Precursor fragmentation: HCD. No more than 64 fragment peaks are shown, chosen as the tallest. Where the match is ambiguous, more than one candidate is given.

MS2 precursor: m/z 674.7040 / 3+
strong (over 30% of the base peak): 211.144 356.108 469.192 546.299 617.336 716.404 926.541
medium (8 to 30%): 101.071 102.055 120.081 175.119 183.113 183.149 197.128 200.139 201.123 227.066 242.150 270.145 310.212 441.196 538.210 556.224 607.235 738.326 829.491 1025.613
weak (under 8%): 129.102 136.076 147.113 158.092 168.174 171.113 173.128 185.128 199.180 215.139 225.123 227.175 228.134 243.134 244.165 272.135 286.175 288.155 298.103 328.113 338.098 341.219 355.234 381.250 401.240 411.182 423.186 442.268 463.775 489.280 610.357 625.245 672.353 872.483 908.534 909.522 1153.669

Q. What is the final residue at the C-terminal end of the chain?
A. The residue is arginine (R).

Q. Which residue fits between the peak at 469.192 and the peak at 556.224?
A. gap=87.032; residue=serine (S); residue mass=87.032

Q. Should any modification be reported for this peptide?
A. Yes - cyclisation to pyroglutamate on the N-terminus.

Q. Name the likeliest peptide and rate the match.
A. [Gln->pyro-Glu]-QDELSSLLQVPLVAGTVNR
How sure: 0.99

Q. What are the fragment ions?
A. Q immonium 101.071, E immonium 102.055, y1-NH3+ 158.092, int(VA) 171.113, int(LS-CO) 173.128, y1+ 175.119, int(LS-H2O) 183.113, int(PL-CO) 183.149, int(VP) 197.128, int(LL-CO) 199.180, int(QV-CO) 200.139, int(LS) 201.123, int(PL) 211.144, int(EL-CO) 215.139, int(EL-H2O) 225.123, b2+ 227.066, int(LL) 227.175, int(QV) 228.134, int(LQ) 242.150, int(EL) 243.134, int(LSS-H2O) 270.145, y2-NH3+ 272.135, int(LSS) 288.155, int(VPL) 310.212, a3+ 328.113, b3-H2O+ 338.098, int(LQV) 341.219, int(LLQ) 355.234, b3+ 356.108, int(PLVA) 381.250, int(LSSL) 401.240, a4+ 441.196, int(SLLQ) 442.268, y9++ 463.775, b4+ 469.192, y4+ 489.280, b5-H2O+ 538.210, y5+ 546.299, b5+ 556.224, y6+ 617.336, b6-H2O+ 625.245, y7+ 716.404, b7-H2O+ 738.326, y8+ 829.491, y9-H2O+ 908.534, y9-NH3+ 909.522, y9+ 926.541, y10+ 1025.613, y11+ 1153.669

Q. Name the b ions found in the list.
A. b2, b3, b4 and b5.

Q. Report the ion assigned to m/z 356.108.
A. m/z 356.108 is assigned as b3+, that is, the first 3 residues (QDE), charge 1+.